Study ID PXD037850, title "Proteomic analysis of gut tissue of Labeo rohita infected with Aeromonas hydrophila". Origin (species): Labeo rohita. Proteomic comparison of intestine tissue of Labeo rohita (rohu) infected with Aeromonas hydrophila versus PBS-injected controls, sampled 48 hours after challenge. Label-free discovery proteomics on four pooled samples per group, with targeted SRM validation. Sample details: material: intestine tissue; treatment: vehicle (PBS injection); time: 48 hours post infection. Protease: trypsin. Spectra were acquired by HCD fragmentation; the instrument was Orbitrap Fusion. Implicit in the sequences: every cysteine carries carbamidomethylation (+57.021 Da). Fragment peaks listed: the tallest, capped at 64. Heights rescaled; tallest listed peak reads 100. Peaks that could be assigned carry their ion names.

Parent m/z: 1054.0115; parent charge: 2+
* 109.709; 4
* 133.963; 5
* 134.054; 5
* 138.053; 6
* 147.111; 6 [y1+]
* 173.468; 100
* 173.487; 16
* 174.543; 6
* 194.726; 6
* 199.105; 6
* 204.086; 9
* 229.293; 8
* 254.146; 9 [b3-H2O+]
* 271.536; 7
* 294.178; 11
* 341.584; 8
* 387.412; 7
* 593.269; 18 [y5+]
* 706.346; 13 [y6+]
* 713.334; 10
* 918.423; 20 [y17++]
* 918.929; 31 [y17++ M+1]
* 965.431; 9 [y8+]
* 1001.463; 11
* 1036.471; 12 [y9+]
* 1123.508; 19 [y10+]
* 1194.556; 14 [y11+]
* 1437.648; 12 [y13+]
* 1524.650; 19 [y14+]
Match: ATVPTISDQASAMQLSQCAK, probability 90%
PTMs: only the fixed ones; Chemical formula: C86H147N25O32S2; Monoisotopic mass: 2106.0085 Da; Error: -0.0 ppm; Share of listed intensity explained: 45%; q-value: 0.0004; Taxon: Labeo rohita